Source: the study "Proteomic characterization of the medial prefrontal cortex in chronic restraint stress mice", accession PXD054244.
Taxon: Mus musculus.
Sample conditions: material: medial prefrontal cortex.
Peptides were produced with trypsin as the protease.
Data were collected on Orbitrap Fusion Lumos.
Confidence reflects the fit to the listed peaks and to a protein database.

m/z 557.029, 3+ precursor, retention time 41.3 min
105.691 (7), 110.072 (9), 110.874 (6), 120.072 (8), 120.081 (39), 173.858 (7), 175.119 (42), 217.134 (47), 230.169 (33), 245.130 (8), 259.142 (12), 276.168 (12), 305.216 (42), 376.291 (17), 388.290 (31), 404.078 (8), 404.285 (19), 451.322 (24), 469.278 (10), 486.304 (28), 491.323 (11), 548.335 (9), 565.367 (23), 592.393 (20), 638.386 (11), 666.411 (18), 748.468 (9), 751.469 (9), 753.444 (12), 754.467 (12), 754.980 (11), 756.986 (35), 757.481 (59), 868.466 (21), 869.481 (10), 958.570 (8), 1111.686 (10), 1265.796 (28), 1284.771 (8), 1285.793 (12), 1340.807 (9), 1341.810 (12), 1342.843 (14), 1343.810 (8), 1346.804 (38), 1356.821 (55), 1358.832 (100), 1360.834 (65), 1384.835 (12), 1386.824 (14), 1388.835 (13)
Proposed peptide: (+304.21)-VSFLK(+304.21)PLTR
Match probability: 99%
Modifications: a TMTpro tag on the N-terminus and a TMTpro tag on K5
Elemental formula: C66[13C]14H135N15[15N]4O18
Calculated monoisotopic mass: 1668.0584 Da
Matched intensity: 28%
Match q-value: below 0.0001
Taxon: Mus musculus
Fragment assignments: 175.119 (y1 +R); 276.168 (y2 +T); 486.304 (y4 +PL); 1265.796 (y8); 404.285 (b1 +(+304.21)-V); 491.323 (b2 +S); 638.386 (b3 +F); 751.469 (b4 +L); 592.393 (b5²⁺ +K(+304.21)); 259.142 (y2-NH3); 469.278 (y4-NH3); 376.291 (a1); 120.081 (immonium F); 305.216 (intact tag)